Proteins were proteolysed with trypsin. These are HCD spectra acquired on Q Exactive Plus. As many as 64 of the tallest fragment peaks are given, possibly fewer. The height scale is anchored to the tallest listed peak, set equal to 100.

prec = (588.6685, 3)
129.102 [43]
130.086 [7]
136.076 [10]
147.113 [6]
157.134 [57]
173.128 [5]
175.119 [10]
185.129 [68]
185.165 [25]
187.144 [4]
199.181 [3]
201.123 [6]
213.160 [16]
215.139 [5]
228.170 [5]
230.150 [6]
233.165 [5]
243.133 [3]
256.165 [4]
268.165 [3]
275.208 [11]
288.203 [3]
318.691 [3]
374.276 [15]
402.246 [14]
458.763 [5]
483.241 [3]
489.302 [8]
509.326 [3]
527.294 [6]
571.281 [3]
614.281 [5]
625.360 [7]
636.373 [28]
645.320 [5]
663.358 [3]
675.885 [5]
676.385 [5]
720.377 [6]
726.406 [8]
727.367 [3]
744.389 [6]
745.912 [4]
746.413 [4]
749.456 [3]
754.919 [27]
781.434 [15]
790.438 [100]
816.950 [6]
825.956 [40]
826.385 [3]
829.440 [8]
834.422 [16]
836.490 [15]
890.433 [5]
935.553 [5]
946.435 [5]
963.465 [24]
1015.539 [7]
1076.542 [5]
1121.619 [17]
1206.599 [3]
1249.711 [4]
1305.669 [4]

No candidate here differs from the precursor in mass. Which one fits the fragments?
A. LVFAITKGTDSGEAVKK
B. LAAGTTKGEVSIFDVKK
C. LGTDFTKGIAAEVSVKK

Option B. Count of matched b and y ions: 5 for A, 21 for B and 4 for C.

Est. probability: 0.99
Fragment annotation: y1-H2O+ at 129.10; y1-NH3+ at 130.09; y1+ at 147.11; a2+ at 157.13; internal SI-CO at 173.13; b2+ at 185.13; internal SI at 201.12; a3+ at 228.17; internal TK at 230.15; b3+ at 256.17; y2+ at 275.21; y5++ at 318.69; y3+ at 374.28; y4+ at 489.30; y15+++ at 527.29; y11++ at 625.36; y5+ at 636.37; y12++ at 675.89; y12++ 13C at 676.39; y13++ at 726.41; y14-H2O++ at 745.91; y14-NH3++ at 746.41; y6+ at 749.46; y14++ at 754.92; y15-H2O++ at 781.43; y15++ at 790.44; y16-H2O++ at 816.95; y16++ at 825.96; b9+ at 829.44; y7+ at 836.49; y8+ at 935.55; b11+ at 1015.54; y10+ at 1121.62; y11+ at 1249.71